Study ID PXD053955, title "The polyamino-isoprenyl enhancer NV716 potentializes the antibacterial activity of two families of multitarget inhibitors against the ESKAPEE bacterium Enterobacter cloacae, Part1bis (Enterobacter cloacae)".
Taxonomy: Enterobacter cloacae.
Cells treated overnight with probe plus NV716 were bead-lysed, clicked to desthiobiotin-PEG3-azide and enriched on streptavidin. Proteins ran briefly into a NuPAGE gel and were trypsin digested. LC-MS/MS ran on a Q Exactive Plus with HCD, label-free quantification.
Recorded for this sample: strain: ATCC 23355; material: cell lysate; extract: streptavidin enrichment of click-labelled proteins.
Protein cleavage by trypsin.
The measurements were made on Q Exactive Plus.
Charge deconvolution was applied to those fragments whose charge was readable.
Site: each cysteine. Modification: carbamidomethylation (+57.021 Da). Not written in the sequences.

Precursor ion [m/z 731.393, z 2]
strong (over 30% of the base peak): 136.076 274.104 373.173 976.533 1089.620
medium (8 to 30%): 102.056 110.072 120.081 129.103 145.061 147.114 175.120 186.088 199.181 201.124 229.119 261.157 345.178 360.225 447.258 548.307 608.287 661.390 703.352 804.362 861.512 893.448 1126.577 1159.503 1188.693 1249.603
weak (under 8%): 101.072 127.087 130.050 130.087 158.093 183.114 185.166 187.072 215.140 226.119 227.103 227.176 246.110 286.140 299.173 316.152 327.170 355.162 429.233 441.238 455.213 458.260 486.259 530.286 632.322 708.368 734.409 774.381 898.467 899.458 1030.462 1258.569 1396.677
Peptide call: SGEVIDSIITSVNK
ID confidence: near certain
Runners-up: nothing close
Modifications: none; Molecular formula: C62H108N16O24; Calculated monoisotopic mass: 1460.7722 Da; Bond coverage: 11 of 13; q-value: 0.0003; Protein match: Tar ligand binding domain-containing protein (HWQ14_16170, A0A7H8UGV2); Location: 433-446
Labelled peaks:
* 274.104 = b3
* 976.533 = y9
* 1089.620 = y10
* 373.173 = b4
* 548.307 = y5
* 145.061 = b2
* 661.390 = y6
* 861.512 = y8
* 345.178 = a4
* 261.157 = y2
* 102.056 = imm. E
* 447.258 = y4
* 229.119 = int. EV
* 129.103 = y1-H2O
* 1188.693 = y11
* 199.181 = int. II-CO
* 201.124 = int. SI
* 360.225 = y3
* 147.114 = y1
* 246.110 = a3
* 227.176 = int. II
* 187.072 = int. GE
* 130.087 = y1-NH3
* 486.259 = b5
* 183.114 = int. SI-H2O
* 429.233 = int. IDSI
* 458.260 = a5
* 316.152 = int. IDS
* 215.140 = int. IT
* 286.140 = int. GEV
* 355.162 = b4-H2O